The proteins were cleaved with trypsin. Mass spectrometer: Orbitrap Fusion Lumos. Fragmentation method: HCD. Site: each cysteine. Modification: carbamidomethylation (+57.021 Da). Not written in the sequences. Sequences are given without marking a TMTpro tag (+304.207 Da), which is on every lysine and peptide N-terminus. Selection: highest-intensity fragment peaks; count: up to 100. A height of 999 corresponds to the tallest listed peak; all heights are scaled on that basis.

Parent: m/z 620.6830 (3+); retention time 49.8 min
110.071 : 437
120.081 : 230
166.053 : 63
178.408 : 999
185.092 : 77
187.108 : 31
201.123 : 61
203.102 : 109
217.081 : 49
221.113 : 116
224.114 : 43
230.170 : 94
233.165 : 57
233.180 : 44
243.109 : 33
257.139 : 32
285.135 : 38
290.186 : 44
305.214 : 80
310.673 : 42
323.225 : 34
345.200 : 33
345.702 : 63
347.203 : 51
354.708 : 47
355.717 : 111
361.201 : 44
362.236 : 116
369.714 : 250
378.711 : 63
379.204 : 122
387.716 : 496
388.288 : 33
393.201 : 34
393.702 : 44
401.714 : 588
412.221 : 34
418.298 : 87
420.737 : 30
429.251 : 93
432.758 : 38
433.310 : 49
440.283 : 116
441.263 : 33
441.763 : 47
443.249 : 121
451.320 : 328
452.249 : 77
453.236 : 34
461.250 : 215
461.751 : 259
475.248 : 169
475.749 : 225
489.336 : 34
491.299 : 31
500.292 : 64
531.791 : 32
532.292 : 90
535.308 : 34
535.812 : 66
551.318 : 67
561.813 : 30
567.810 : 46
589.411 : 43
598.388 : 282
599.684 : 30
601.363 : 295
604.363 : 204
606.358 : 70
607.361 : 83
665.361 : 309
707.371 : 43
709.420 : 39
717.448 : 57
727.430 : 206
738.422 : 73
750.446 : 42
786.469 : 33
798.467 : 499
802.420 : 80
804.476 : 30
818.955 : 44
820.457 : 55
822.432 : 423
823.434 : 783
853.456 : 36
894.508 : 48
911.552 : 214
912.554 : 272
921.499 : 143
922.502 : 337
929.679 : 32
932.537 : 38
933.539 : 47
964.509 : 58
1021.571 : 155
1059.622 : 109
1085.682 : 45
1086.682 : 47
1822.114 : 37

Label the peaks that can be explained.
451.320 = y1+ +K, 598.388 = y2+ +F, 727.430 = y3+ +E, 798.467 = y4+ +A, 911.552 = y5+ +I, 452.249 = b1+ +M(+15.99), 551.318 = b2+ +V, 665.361 = b3+ +N, 802.420 = b4+ +H, 401.714 = b4++, 475.248 = b5++ +F, 531.791 = b6++ +I, 433.310 = y1-H2O+, 709.420 = y3-H2O+, 601.363 = b3-CH4SO+, 738.422 = b4-CH4SO+, 393.201 = b4-NH3++, 110.071 = immonium H, 120.081 = immonium F, 305.214 = intact tag

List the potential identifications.
M(+15.99)VNHFIAEFK
Match probability: 99%
Alternative assignments: none

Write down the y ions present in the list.
y1, y2, y3, y4 and y5.

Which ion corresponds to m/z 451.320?
The m/z 451.320 peak is y1+, meaning the last residue (K), charge 1+.

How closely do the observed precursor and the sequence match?
The calculated m/z is 620.6826, so the error is +0.6 ppm.